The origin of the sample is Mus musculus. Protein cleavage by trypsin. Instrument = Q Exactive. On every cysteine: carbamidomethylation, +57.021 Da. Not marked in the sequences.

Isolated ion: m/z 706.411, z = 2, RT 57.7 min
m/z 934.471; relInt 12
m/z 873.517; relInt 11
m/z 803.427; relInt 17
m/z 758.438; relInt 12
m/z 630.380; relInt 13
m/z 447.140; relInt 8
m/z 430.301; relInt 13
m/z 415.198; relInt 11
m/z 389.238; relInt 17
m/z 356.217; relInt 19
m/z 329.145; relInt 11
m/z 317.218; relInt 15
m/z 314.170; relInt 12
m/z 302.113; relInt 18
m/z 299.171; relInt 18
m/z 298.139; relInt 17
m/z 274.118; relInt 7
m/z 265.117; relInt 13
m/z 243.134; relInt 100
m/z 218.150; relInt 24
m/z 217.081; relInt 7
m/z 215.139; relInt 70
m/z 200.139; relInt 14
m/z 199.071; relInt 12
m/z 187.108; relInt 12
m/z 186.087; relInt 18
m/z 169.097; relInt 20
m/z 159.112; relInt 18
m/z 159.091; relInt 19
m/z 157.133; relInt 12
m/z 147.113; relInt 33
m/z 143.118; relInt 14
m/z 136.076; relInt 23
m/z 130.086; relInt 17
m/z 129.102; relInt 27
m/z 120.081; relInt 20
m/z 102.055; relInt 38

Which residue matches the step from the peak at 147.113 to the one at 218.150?
Between the peaks lies a gap of 71.037, matching alanine (A), for which the residue mass is 71.037.

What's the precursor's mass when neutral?
Result 1410.807 Da; calc: (m/z − 1.00728) × 2.

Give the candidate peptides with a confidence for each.
LELANIQAELVAK (0.99)

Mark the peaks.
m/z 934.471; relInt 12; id unassigned
m/z 873.517; relInt 11; id unassigned
m/z 803.427; relInt 17; id unassigned
m/z 758.438; relInt 12; id y7
m/z 630.380; relInt 13; id y6
m/z 447.140; relInt 8; id unassigned
m/z 430.301; relInt 13; id y4
m/z 415.198; relInt 11; id unassigned
m/z 389.238; relInt 17; id unassigned
m/z 356.217; relInt 19; id b3
m/z 329.145; relInt 11; id QAE internal
m/z 317.218; relInt 15; id y3
m/z 314.170; relInt 12; id ELA internal
m/z 302.113; relInt 18; id unassigned
m/z 299.171; relInt 18; id LAN internal
m/z 298.139; relInt 17; id unassigned
m/z 274.118; relInt 7; id unassigned
m/z 265.117; relInt 13; id unassigned
m/z 243.134; relInt 100; id b2
m/z 218.150; relInt 24; id y2
m/z 217.081; relInt 7; id unassigned
m/z 215.139; relInt 70; id a2
m/z 200.139; relInt 14; id y2-18
m/z 199.071; relInt 12; id unassigned
m/z 187.108; relInt 12; id unassigned
m/z 186.087; relInt 18; id AN internal
m/z 169.097; relInt 20; id unassigned
m/z 159.112; relInt 18; id unassigned
m/z 159.091; relInt 19; id unassigned
m/z 157.133; relInt 12; id unassigned
m/z 147.113; relInt 33; id y1
m/z 143.118; relInt 14; id unassigned
m/z 136.076; relInt 23; id unassigned
m/z 130.086; relInt 17; id y1-17
m/z 129.102; relInt 27; id y1-18
m/z 120.081; relInt 20; id unassigned
m/z 102.055; relInt 38; id immonium E